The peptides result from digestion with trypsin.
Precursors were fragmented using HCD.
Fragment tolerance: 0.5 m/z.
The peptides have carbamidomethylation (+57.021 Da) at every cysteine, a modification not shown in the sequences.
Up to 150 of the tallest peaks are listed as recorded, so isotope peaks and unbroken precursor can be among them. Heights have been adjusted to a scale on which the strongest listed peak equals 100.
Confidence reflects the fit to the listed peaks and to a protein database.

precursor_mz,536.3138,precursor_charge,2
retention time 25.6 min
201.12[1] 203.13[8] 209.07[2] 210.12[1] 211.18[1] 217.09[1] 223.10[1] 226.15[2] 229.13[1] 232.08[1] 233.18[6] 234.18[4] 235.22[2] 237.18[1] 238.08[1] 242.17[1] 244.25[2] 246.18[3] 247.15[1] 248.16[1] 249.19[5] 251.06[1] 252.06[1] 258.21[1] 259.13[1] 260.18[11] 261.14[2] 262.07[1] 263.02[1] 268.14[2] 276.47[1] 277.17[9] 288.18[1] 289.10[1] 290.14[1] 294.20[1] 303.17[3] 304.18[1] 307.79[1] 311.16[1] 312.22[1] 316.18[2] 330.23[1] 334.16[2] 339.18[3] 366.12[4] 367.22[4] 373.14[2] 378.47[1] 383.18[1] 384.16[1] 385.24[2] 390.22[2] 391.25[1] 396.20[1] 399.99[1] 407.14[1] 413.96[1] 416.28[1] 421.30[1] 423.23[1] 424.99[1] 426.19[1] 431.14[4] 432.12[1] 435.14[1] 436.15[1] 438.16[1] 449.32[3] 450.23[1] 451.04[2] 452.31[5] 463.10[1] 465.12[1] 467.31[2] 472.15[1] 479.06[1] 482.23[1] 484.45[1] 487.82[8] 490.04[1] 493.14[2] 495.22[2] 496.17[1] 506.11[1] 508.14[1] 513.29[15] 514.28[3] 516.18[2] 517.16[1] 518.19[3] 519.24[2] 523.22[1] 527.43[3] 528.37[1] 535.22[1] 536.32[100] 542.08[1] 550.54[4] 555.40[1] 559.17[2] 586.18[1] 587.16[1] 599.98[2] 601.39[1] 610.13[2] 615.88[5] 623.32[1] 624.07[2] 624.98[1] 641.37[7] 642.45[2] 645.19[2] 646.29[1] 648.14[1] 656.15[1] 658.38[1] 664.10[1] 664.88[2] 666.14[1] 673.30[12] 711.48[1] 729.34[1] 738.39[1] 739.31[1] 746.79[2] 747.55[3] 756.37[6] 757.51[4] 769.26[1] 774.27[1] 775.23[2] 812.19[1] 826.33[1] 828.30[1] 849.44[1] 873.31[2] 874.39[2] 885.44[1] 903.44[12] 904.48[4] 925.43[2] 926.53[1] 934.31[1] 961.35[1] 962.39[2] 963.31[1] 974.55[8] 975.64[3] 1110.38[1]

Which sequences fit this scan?
PAFDKPLGVK 0.99

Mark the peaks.
229.13 is y2-NH3; 246.18 is y2; 288.18 is a3; 303.17 is y3; 316.18 is b3; 416.28 is y4; 431.14 is b4; 432.12 is b4 isotope; 452.31 is y8(2+); 487.82 is y9(2+); 513.29 is y5; 514.28 is y5 isotope; 527.43 is precursor-H2O(2+); 559.17 is b5; 641.37 is y6; 642.45 is y6 isotope; 738.39 is y7-H2O; 756.37 is y7; 826.33 is b8; 885.44 is y8-H2O; 903.44 is y8; 904.48 is y8 isotope; 925.43 is b9; 926.53 is b9 isotope; 974.55 is y9; 975.64 is y9 isotope

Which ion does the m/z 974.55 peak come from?
m/z 974.55 = y9; the last 9 residues (AFDKPLGVK), charge 1+.